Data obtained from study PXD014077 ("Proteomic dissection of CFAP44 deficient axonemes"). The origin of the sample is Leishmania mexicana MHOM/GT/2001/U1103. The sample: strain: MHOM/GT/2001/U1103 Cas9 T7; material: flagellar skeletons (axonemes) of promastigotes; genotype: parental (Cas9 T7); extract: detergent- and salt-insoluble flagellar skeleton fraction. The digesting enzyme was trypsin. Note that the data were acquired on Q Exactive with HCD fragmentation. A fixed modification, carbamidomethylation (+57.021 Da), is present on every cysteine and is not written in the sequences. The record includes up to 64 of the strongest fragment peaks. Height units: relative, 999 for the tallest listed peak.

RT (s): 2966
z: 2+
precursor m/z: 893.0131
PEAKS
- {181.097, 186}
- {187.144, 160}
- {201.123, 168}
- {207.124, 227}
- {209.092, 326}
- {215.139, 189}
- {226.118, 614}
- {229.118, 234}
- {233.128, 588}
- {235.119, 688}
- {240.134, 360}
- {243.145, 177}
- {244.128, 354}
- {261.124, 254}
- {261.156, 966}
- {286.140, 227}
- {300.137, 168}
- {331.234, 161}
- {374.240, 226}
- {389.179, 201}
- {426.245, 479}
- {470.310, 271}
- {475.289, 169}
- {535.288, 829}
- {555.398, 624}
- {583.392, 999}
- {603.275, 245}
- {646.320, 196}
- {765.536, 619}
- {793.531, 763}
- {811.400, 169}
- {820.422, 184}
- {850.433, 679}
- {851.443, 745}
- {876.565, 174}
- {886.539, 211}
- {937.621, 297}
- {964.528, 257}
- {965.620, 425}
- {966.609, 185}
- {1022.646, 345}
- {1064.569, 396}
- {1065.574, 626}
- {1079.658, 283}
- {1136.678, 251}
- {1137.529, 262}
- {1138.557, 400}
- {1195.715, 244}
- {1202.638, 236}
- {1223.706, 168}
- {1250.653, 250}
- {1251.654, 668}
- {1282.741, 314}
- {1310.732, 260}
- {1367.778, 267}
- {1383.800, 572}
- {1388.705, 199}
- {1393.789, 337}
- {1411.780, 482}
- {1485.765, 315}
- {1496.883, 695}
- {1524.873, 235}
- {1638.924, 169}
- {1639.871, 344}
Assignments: 243.145 is y2-H2O, 244.128 is y2-NH3, 261.156 is y2, 374.240 is y3, 470.310 is b4, 475.289 is y4, 555.398 is a5, 583.392 is b5, 765.536 is a7, 793.531 is b7, 820.422 is y9, 876.565 is b8-H2O, 937.621 is a9, 965.620 is b9, 1022.646 is b10, 1079.658 is b11, 1136.678 is b12, 1195.715 is a13, 1202.638 is y13, 1223.706 is b13, 1282.741 is a14, 1310.732 is b14, 1383.800 is a15, 1393.789 is b15-H2O, 1411.780 is b15, 1496.883 is a16, 1524.873 is b16, 1638.924 is b17
Sequences that fit:
1. RILSLPITAGGGSSTLNK [0.99]
Modified residues: none
Formula: C77H137N23O25
Share of listed intensity explained: 46%
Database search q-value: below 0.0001
Species: Leishmania mexicana
Neutral mass: 1784.012 Da
Residues whose order the peaks leave open: R1-S4, P6-I7, T8-A9